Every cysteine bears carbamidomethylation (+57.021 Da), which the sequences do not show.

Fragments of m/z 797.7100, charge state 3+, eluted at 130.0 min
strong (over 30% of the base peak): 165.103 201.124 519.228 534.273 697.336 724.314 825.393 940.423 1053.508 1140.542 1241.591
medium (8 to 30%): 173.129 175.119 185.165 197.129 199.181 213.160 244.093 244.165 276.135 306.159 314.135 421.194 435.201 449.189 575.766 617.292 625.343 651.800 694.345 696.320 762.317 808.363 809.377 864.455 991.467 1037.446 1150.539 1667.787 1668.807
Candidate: FQSSHHPTDITSLDQYVERM
Probability correct: 99%
PTMs: none
Monoisotopic mass: 2390.0961 Da
Share of listed intensity explained: 75%
From protein: Endoplasmin (HSP90B1, P14625)
Protein positions: 512-531
Assignments:
173.129: int SL-28
201.124: int SL
244.093: int DQ
276.135: b2
306.159: y2
314.135: int PTD
435.201: y3
449.189: int SSHH
519.228: b9^2
534.273: y4
575.766: b10^2
617.292: b11-18^2
696.320: a6
697.336: y5
724.314: b6
808.363: y6-17
825.393: y6
940.423: y7
1037.446: b9
1053.508: y8
1140.542: y9
1150.539: b10
1241.591: y10
1667.787: y14

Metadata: Species: Homo sapiens. Experimental condition: material: colon mucosa biopsy (sigmoid); clinical group: ulcerative colitis (non-inflamed tissue); method: nanoLC C18, Q Exactive Plus, positive DDA, label-free. Peptides were fragmented with HCD.